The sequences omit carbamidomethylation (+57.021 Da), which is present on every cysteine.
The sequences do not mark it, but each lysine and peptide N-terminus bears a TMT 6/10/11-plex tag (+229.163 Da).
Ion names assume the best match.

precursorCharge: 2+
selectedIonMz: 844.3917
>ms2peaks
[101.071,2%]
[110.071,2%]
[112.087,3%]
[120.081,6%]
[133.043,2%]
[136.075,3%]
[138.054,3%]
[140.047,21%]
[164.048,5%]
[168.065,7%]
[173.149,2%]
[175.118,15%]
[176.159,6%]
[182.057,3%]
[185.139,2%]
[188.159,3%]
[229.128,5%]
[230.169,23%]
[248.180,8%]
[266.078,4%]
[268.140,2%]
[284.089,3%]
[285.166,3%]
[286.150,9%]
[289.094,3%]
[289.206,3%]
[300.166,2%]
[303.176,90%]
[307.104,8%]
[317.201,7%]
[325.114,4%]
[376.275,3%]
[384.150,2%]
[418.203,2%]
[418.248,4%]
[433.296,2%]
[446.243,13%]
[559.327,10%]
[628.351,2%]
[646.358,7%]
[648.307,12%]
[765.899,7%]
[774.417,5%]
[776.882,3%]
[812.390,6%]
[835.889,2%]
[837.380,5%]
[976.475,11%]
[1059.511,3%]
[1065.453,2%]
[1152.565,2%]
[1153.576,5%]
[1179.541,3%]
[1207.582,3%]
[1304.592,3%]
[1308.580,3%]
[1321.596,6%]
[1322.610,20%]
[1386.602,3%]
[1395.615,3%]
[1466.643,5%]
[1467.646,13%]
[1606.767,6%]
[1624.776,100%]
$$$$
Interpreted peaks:
175.118: y1 +R
303.176: y2 +Q
418.203: y3 +D
317.201: b1 +S
446.243: b2 +E
559.327: b3 +L
646.358: b4 +S
774.417: b5 +Q
976.475: b7 +SD
285.166: y2-H2O
286.150: y2-NH3
648.307: y5-CH4SO
1065.453: y9-CH4SO
628.351: b4-H2O
1059.511: b8-CH4SO
289.206: a1
418.248: a2
812.390: prec-CH4SO^2
101.071: immonium Q
112.087: immonium R-NH3
120.081: immonium F
230.169: intact tag
Top hit: SELSQSDM(+15.99)FDQR
Conf.: secure
Also possible: none close
Formula: C66[13C]4H111N18[15N]O27S | Theoretical neutral mass: 1686.7722 Da | Intensity explained: 45% | Precursor neutral mass: 1686.769 Da

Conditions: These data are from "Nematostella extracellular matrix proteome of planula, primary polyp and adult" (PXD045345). In terms of species, the sample is from Nematostella vectensis. For digestion, trypsin was used. The data come from Q Exactive.